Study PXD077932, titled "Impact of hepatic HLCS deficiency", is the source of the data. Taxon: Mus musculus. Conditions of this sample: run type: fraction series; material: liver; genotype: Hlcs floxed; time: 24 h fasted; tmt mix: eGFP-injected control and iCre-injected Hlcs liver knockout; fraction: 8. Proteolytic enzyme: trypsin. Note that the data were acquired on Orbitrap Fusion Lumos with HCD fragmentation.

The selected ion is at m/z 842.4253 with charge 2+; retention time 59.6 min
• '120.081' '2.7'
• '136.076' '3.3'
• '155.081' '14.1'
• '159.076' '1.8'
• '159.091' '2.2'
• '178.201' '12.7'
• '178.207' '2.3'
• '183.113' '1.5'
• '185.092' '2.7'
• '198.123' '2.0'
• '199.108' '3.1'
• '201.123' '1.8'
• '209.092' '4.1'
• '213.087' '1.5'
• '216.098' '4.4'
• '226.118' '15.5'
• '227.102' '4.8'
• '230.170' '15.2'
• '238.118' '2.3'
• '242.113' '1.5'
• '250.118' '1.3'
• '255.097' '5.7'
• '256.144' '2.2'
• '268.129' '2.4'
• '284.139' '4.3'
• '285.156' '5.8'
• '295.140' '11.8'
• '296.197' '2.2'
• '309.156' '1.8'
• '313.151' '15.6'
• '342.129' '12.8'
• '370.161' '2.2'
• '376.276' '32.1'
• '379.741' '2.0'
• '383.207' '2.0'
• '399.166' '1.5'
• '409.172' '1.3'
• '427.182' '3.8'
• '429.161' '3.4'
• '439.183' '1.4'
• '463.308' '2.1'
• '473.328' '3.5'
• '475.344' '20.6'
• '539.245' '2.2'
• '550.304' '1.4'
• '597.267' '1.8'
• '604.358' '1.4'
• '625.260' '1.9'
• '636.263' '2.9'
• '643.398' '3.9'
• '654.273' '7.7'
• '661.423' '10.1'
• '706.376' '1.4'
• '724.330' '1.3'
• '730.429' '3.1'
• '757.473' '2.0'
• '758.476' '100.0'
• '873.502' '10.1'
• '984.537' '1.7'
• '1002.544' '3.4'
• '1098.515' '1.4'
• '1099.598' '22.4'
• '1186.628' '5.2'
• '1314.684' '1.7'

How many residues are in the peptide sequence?
13 amino acid residues.

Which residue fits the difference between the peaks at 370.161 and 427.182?
With a residue mass of 57.021, glycine (G) matches the gap of 57.021.

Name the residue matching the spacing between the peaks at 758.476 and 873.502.
The match is aspartate (D): gap 115.026, residue mass 115.027.

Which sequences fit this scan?
[+42.0106]-TEPGASPEDPWVK[+229.1629]
Estimated probability: 0.99

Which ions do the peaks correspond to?
ion	m/z
y4	758.476
y1	376.276
y7	1099.598
y2	475.344
internal-PGAS	313.151
internal-PGA	226.118
tag ion	230.170
internal-PG	155.081
internal-PED	342.129
y5	873.502
y3	661.423
b2-H2O	255.097
y8	1186.628
internal-EP	227.102
internal-GAS	216.098
internal-PW	284.139
internal-EP-H2O	209.092
b4	427.182
y6	1002.544
internal-SPED	429.161
internal-EP-CO	199.108
internal-SP	185.092
W immonium	159.091
b3	370.161
internal-PGASPE	539.245
internal-PW-CO	256.144
internal-PWV	383.207
internal-PEDPW	625.260
internal-AS	159.076
y10	1314.684
y6-H2O	984.537
internal-DP	213.087
internal-DPW	399.166
internal-PEDP	439.183
y7^2	550.304
y11^2	706.376
b4-H2O	409.172
internal-PEDPWV	724.330